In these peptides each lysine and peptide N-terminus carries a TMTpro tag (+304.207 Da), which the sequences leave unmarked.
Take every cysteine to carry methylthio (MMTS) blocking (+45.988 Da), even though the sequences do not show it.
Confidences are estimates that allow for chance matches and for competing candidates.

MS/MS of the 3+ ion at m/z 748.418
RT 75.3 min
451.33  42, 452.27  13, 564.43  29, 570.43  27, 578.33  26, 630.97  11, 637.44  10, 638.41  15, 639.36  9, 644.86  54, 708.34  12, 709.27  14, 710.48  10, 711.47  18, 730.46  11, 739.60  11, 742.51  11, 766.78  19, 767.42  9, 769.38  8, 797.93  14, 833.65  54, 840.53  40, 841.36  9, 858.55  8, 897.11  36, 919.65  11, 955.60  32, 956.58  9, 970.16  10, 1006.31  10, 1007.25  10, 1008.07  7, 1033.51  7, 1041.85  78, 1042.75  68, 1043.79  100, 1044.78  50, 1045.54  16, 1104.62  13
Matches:
* TGDKECPFFIK | 99%
Formula: C84[13C]21H166N16[15N]6O26S2
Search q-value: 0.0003
From protein: Retinitis pigmentosa 9 protein (RP9, Q8TA86)
Organism: Homo sapiens
Peak assignments: y1 at 451.33; y1 13C at 452.27; y2 at 564.43; b5++ at 570.43; b3 at 578.33; b6++ at 644.86; y3 at 711.47; precursor-H2O+++ at 742.51; b8++ at 766.78; y8++ at 833.65; b9++ or y4-H2O at 840.53; y4 at 858.55; b10++ at 897.11; y10++ at 919.65; y5 at 955.60; y5 13C at 956.58; y6 at 1104.62

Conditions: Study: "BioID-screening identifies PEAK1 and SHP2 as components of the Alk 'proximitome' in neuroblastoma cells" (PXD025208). The analysed material came from Homo sapiens. Sample conditions: strain: neuroblastoma cell line expressing inducible ALK-BirA*; material: cells; extract: streptavidin pull-down of biotinylated proteins. The enzyme used for digestion was trypsin. Fragment spectra were generated by CID and measured on Orbitrap Fusion Lumos. The fragment scans are low resolution (about ±0.5 m/z).